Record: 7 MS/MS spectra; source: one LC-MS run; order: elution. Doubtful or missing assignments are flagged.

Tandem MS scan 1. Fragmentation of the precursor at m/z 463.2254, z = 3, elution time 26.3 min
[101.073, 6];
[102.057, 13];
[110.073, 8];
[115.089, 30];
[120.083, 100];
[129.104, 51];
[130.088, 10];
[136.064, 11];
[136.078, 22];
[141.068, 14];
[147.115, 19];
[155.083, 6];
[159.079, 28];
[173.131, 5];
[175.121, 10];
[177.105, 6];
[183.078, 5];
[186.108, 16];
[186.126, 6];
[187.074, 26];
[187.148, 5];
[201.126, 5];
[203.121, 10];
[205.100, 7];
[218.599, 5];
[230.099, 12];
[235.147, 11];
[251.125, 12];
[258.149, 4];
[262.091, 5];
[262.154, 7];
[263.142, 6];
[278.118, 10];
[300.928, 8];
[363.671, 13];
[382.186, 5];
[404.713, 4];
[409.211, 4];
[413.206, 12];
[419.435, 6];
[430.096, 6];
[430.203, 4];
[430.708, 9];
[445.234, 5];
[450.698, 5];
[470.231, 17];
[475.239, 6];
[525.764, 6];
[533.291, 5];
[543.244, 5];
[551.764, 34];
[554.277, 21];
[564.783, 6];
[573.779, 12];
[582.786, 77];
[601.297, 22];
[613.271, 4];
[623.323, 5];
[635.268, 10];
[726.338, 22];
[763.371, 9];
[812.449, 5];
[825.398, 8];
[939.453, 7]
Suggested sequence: GEVYNVGGH[+57.0215]NER
Probability: 45%
Lower-ranked matches: GEVYNVGGHNE[+57.0215]R (confidence 20%)
Positional isomers that this scan does not fully resolve.
Ions assigned (first sequence):
ion	m/z
E immonium	102.057
H immonium	110.073
Y immonium	136.078
a2	159.079
y1	175.121
b2	187.074
a3	258.149
y6++	363.671
y7++	413.206
y8++	470.231
y9-NH3++	543.244
y9++	551.764
y10++	601.297
y6	726.338
y7	825.398
y8	939.453

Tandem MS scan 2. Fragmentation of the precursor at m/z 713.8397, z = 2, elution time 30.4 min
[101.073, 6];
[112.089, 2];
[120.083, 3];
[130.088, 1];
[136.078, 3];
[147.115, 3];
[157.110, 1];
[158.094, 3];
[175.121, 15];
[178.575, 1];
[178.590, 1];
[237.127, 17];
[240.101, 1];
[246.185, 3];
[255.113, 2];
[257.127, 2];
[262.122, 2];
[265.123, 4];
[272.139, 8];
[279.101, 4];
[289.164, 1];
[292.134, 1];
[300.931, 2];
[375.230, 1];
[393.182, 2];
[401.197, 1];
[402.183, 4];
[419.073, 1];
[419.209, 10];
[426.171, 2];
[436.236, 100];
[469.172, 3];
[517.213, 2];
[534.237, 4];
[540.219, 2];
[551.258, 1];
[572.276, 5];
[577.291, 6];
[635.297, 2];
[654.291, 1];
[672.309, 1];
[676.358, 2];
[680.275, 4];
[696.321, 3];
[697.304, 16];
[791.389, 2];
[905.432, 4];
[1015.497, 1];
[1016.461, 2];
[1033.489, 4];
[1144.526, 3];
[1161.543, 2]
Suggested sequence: TYQQNDVSDEVK picked at isotope +1
Probability: 99%
Calculated mass: 1424.6420 Da
Ions assigned:
ion	m/z
Q immonium	101.073
y1-NH3	130.088
Y immonium	136.078
y1	147.115
a2	237.127
y2	246.185
b2	265.123
y3	375.230
b3	393.182
int YQQN	534.237
y10-H2O++	572.276
y5	577.291
y11-NH3++	654.291
y6	676.358
y7	791.389
y8	905.432
y9-H2O	1015.497
y9-NH3	1016.461
y9	1033.489
y10-NH3	1144.526
y10	1161.543

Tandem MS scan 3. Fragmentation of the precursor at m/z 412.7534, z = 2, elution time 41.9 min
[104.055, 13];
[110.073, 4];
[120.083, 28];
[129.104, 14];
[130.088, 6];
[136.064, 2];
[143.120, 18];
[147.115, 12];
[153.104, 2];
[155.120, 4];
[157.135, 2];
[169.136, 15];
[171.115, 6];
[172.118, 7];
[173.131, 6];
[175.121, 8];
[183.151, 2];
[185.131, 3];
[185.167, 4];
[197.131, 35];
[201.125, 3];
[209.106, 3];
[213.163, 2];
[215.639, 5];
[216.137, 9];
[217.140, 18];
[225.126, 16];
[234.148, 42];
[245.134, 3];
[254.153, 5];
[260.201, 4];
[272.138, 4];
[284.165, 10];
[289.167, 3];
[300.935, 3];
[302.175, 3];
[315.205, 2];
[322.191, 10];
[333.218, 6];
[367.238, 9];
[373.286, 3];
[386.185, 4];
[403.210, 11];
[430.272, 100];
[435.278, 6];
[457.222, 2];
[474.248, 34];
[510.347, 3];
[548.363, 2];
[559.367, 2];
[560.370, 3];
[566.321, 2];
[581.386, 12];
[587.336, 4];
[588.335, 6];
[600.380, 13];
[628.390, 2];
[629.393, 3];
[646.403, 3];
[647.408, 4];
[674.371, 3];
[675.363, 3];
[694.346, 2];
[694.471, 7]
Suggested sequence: [-18.0106]-ELGLPVSK
Probability: 75%
Ions assigned:
ion	m/z
y1-H2O	129.104
y1-NH3	130.088
int LG-CO	143.120
y1	147.115
int LG	171.115
a2	197.131
y4++	215.639
y2-H2O	216.137
b2	225.126
y2	234.148
a3	254.153
int PVS	284.165
y3-H2O	315.205
y3	333.218
int GLPV	367.238
y4	430.272
y6	600.380

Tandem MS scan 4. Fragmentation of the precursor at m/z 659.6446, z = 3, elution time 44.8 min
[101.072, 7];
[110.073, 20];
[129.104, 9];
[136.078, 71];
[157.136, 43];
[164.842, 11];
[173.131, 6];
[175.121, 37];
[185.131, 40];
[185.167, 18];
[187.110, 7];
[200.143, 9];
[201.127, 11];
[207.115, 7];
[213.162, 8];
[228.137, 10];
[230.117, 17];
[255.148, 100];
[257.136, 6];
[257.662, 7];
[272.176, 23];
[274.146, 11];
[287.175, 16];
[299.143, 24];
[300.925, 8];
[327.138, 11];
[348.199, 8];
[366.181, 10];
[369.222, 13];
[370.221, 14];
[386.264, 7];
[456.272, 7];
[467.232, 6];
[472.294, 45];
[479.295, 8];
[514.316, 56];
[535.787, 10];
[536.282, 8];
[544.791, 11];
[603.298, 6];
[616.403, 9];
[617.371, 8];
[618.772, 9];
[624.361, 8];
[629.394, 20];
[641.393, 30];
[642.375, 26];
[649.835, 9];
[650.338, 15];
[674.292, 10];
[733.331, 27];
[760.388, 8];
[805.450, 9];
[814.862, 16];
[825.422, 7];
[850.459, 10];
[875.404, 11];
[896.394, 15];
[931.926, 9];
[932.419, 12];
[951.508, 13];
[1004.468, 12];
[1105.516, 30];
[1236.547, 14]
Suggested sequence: IAYYTQMTEDMDPNKR picked at isotope +1
Probability: 99%
Calculated mass: 1974.8815 Da
Ions assigned:
ion	m/z
Q immonium	101.072
Y immonium	136.078
a2	157.136
y1	175.121
b2	185.131
y4++	257.662
b3	348.199
y4	514.316
y10++	618.772
y11-NH3++	674.292
y12++	733.331
y6	760.388
y13++	814.862
y7	875.404
y14++	896.394
y15++	931.926
y8	1004.468
y9	1105.516
y10	1236.547

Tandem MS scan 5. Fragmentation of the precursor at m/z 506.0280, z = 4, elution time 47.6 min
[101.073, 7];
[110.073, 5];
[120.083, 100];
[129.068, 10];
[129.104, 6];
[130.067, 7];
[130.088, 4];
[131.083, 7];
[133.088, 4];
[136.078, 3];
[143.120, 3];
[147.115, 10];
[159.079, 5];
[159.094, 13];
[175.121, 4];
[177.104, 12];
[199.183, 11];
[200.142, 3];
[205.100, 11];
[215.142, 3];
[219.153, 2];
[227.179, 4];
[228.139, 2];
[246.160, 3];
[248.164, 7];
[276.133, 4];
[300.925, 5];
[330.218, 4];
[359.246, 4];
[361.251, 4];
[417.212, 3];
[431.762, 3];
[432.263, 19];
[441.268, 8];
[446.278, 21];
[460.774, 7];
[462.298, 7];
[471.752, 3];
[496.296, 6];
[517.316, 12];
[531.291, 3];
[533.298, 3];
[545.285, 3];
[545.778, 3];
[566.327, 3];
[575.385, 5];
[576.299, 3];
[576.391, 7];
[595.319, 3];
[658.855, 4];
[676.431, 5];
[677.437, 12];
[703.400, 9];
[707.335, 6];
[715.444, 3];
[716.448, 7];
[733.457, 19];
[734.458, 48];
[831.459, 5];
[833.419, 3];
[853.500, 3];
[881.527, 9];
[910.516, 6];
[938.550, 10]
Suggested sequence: ILETHPNHFVQWASLAR picked at isotope +2
Probability: 99%
Calculated mass: 2018.0486 Da
Ions assigned:
ion	m/z
Q immonium	101.073
H immonium	110.073
F immonium	120.083
W immonium	159.094
y1	175.121
a2	199.183
b2	227.179
y2	246.160
y3	359.246
y4	446.278
b8++	471.752
y5	517.316
b9++	545.285
b11++	658.855
y6	703.400
y7	831.459

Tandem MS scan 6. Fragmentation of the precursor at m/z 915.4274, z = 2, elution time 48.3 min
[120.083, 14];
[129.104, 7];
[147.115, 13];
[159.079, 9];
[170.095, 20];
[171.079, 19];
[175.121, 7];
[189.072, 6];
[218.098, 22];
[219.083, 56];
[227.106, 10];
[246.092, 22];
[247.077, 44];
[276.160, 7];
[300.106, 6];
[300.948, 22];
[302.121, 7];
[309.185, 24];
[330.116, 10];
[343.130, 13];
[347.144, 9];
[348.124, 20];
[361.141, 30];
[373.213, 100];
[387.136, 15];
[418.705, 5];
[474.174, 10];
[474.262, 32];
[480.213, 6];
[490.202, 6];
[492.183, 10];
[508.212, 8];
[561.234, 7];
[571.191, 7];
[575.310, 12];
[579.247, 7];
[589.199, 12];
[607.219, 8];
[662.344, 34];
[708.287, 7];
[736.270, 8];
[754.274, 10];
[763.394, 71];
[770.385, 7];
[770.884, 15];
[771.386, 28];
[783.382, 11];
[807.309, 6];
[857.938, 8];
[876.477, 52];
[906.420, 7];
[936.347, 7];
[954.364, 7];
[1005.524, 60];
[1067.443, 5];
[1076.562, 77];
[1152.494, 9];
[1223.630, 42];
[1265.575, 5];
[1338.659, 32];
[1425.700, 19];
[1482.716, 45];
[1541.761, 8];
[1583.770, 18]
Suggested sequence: N[+0.9840]MTGSDFAEITSTTPEK
Probability: 99%
Calculated mass: 1828.8037 Da
Ions assigned:
ion	m/z
F immonium	120.083
y1-H2O	129.104
y1	147.115
int TG	159.079
a2	219.083
int PE	227.106
b2	247.077
y2	276.160
b3-H2O	330.116
b3	348.124
int TGSD	361.141
y3	373.213
b4-H2O	387.136
b5-H2O	474.174
y4	474.262
b5	492.183
y5	575.310
b6-H2O	589.199
y6	662.344
b7-H2O	736.270
b7	754.274
y7	763.394
y15-H2O++	783.382
b8-H2O	807.309
y8	876.477
prec-H2O++	906.420
b9-H2O	936.347
b9	954.364
y9	1005.524
b10	1067.443
y10	1076.562
y11	1223.630
y12	1338.659
y13	1425.700
y14	1482.716
y15	1583.770

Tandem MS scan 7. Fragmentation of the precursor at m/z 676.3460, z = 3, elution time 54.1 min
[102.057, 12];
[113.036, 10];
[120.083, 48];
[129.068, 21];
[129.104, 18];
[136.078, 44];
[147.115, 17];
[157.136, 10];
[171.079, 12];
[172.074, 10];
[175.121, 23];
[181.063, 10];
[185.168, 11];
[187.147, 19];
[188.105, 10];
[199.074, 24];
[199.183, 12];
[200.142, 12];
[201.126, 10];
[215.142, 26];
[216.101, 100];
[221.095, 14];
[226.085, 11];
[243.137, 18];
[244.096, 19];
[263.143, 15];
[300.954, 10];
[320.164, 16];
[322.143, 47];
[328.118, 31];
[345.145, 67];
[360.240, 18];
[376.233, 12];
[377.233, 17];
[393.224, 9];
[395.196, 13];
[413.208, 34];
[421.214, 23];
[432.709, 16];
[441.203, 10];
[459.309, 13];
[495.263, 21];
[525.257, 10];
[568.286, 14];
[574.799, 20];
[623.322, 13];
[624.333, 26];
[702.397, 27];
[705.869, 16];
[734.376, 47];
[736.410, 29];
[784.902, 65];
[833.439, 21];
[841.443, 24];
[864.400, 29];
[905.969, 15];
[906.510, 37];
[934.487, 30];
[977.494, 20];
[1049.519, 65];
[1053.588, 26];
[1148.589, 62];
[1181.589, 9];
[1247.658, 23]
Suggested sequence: TNELTGYVVDTMNEVGKR picked at isotope +1
Probability: 99%
Calculated mass: 2024.9837 Da
Ions assigned:
ion	m/z
E immonium	102.057
Y immonium	136.078
y1	175.121
int LT-CO	187.147
a2	188.105
b2-NH3	199.074
int LT	215.142
b2	216.101
int GY	221.095
int NE-H2O	226.085
int EL	243.137
int NE	244.096
int YV	263.143
int GYV	320.164
int TGY	322.143
b3-NH3	328.118
b3	345.145
y3	360.240
int TGYV	421.214
b4-NH3	441.203
y4	459.309
y9++	525.257
y10++	574.799
y11++	624.333
y6	702.397
y12++	705.869
y13++	734.376
y14++	784.902
y7	833.439
y15++	841.443
y16++	905.969
y8	934.487
y9	1049.519
y10	1148.589
y11	1247.658

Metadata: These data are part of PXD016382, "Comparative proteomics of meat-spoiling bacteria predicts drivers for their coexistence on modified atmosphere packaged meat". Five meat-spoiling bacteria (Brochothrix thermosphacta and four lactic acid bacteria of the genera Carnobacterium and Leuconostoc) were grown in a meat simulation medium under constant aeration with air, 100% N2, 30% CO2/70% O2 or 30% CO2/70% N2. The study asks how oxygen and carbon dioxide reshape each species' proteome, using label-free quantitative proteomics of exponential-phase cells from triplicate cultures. Sample conditions: material: bacterial cells; medium: meat simulation medium; time: exponential growth phase. Digestion: trypsin. Mass spectrometer Q Exactive HF-X, fragmentation HCD.